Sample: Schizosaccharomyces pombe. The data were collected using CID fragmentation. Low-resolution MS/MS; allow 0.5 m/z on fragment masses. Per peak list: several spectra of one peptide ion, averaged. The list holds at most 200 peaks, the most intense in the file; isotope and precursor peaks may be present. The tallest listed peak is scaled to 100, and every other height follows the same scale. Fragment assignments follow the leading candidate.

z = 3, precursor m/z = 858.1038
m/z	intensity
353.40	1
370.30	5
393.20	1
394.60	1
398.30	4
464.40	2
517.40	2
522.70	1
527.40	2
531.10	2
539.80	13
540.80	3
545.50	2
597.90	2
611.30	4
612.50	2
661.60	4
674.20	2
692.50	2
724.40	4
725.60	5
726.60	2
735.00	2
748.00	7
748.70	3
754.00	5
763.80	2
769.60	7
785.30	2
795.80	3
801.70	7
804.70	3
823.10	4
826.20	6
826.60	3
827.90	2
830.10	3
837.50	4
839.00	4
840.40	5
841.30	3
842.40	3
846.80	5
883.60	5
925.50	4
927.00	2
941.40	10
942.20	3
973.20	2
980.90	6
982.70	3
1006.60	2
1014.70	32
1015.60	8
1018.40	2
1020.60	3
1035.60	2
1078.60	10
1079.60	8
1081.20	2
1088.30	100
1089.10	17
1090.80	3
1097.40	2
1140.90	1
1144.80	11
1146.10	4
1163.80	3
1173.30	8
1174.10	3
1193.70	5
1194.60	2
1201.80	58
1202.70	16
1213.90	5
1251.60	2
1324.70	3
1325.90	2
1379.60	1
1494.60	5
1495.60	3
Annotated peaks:
611.30: y5
724.40: y6
1078.60: y9
539.80: y9^2
1193.70: y10
661.60: y11^2
769.60: y13^2
826.20: y14^2
883.60: y15^2
941.40: y16^2
1014.70: y17^2
1088.30: y18^2
1144.80: y19^2
1173.30: y20^2
1201.80: y21^2
398.30: b5
1035.60: b10
1251.60: b12
1379.60: b13
1494.60: b14
748.00: b14^2
1079.60: y9 13C
1194.60: y10 13C
1495.60: b14 13C
Proposed peptide: GIGGIFFDDLSEKDPQELFAFVK (prob. 0.99)
Modifications: none; Theoretical neutral mass: 2571.2897 Da; Matched intensity: 61%; Backbone bonds with an ion: 14 of 22; Order taken from the database: G1-I2, S11-E12, P15-E17, F19-K23